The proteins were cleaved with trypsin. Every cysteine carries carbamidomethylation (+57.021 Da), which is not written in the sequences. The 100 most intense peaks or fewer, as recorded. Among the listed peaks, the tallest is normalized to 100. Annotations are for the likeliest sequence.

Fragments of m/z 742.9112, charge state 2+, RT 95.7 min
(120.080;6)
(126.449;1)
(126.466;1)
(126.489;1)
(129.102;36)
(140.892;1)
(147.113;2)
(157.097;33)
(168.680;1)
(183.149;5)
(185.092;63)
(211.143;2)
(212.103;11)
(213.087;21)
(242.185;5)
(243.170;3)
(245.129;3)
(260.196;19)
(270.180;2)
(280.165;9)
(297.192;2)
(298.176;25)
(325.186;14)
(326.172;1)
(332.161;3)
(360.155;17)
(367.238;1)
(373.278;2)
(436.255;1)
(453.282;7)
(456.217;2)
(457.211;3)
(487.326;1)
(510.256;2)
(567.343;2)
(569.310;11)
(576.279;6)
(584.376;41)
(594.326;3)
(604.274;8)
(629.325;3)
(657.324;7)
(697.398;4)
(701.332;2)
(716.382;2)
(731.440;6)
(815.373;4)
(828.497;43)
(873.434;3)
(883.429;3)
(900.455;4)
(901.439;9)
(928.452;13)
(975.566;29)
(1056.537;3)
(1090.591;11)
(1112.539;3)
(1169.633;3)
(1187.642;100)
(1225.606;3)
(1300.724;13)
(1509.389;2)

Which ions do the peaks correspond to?
260.196 is y2 +KL | 373.278 is y3 +I | 487.326 is y4 +N | 584.376 is y5 +P | 731.440 is y6 +F | 828.497 is y7 +P | 975.566 is y8 +F | 1090.591 is y9 +D | 1187.642 is y10 +P | 594.326 is y10^2 | 1300.724 is y11 +L | 185.092 is b2 +SP | 298.176 is b3 +L | 510.256 is b5 +PD | 657.324 is b6 +F | 901.439 is b8 +PF | 1112.539 is b10 +PN | 242.185 is y2-18 | 243.170 is y2-17 | 567.343 is y5-17 | 1169.633 is y10-18 | 280.165 is b3-18 | 883.429 is b8-18 | 157.097 is a2 | 270.180 is a3 | 629.325 is a6 | 183.149 is int PL-28 | 211.143 is int PL | 212.103 is int PN | 213.087 is int PD | 245.129 is int FP | 325.186 is int PNI | 326.172 is int LPD | 360.155 is int PDF | 453.282 is int PNIK | 569.310 is int PFPNI | 604.274 is int PDFPF | 697.398 is int PFPNIK | 701.332 is int PDFPFP | 120.080 is immonium F

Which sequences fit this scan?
{"SPLPDFPFPNIKL": "near certain"}

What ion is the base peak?
m/z: 1187.642 | Ion: y10 | Description: the last 10 residues (PDFPFPNIKL), charge 1+